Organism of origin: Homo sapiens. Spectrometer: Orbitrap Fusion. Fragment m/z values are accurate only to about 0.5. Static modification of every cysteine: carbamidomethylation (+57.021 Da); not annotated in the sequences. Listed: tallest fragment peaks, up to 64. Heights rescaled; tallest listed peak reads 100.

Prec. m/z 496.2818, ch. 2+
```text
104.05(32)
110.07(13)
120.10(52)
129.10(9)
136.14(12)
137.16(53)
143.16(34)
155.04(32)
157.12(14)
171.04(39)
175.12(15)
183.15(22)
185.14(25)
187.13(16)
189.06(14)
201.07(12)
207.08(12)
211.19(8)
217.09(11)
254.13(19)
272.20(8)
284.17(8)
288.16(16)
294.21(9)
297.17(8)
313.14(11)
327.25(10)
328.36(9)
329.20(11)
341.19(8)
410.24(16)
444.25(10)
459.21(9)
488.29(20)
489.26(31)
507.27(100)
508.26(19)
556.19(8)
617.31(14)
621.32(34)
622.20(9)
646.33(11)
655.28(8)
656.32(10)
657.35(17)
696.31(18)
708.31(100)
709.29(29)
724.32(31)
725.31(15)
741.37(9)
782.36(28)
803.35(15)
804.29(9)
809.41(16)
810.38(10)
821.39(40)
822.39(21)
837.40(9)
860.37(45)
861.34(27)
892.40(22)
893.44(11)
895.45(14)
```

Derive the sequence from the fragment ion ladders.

In neutral form, the 2+ precursor at m/z 496.2818 has a mass of 990.549 Da.

y series, read from the C-terminus, starting from water plus a proton (19.018):
y? 185.14: +166.12 = residues left unassigned
y? 313.14: +128.00 = K/Q
y? 410.24: +97.10 = P
y? 507.27: +97.03 = P
y? 621.32: +114.05 = N
y? 708.31: +86.99 = S
y? 821.39: +113.08 = L/I
y? 892.40: +71.01 = A
Remainder from the last y ion to MH+: 99.16 = V

b series, N-terminal end first, starting from the mass of a proton (1.007):
b2 171.04: +170.03 = maybe A + V, or G + L/I; order not shown
b3 284.17: +113.13 = L/I

Putting the steps together: VALSNPP(K/Q)(166.12 Da). This is not a full sequence. L is written for L/I.

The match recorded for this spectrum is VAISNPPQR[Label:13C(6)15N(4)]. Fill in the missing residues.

Gap 166.12 -> R[Label:13C(6)15N(4)] (166.109)
Whole peptide: calculated 990.549 Da, measured 990.549.

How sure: 99%
Peak labels: y4 507.27; y6 708.31; y7 821.39; b2 171.04; y5 621.32; a2 143.16; y6 M+1 709.29; y1 185.14; y8 892.40; y7 M+1 822.39; y4 M+1 508.26; y4^2 254.13; y3 410.24; y7-H2O 803.35; y2 313.14; y8 M+1 893.44; y5 M+1 622.20; y7-H2O M+1 804.29; b3 284.17